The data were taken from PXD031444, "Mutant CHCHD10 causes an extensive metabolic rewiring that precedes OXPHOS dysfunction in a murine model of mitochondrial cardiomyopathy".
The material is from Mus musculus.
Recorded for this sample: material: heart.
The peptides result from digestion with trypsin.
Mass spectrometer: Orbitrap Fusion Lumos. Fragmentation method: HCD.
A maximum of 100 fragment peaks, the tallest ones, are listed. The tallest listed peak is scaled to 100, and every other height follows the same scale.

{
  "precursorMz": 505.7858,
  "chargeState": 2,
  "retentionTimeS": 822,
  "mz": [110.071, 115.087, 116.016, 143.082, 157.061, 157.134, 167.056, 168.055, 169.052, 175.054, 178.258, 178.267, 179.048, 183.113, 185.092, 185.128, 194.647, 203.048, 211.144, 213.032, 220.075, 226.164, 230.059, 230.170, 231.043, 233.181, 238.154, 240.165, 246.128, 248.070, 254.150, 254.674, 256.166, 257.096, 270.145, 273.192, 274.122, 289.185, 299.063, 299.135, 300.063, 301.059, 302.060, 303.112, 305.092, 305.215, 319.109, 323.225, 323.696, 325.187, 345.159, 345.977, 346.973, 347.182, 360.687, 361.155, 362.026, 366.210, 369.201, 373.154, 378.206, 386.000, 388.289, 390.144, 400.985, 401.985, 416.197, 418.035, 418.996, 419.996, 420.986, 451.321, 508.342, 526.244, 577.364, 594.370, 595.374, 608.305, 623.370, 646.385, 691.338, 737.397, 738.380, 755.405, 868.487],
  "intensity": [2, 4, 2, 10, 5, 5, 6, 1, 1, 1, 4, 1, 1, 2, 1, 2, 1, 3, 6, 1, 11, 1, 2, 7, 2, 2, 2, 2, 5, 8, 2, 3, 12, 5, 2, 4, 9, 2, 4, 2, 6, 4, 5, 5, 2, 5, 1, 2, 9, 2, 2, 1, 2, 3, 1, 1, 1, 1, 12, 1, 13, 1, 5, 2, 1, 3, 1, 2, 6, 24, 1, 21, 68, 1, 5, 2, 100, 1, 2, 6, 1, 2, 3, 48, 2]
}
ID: AAIC[Carbamidomethyl]SGK[TMTpro] - 95%
Formula: C36[13C]7H76N10[15N]2O13S | Mass error: +1.9 ppm | Bond coverage: 5 of 6 | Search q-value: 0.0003
Peak identities: a2 115.087, b2 143.082, int(AI-28) 157.134, int(AI) 185.128, int(C[Carbamidomethyl]S-28) 220.075, int(C[Carbamidomethyl]S-18) 230.059, b3-18 238.154, int(IC[Carbamidomethyl]-28) 246.128, int(C[Carbamidomethyl]S) 248.070, b3 256.166, int(IC[Carbamidomethyl]) 274.122, int(C[Carbamidomethyl]SG) 305.092, intact tag 305.215, int(AIC[Carbamidomethyl]) 345.159, int(IC[Carbamidomethyl]S) 361.155, y4-18^2 369.201, y4^2 378.206, b4 416.197, y1 451.321, y2 508.342, y3-18 577.364, y3 595.374, y4-18 737.397, y4-17 738.380, y4 755.405, y5 868.487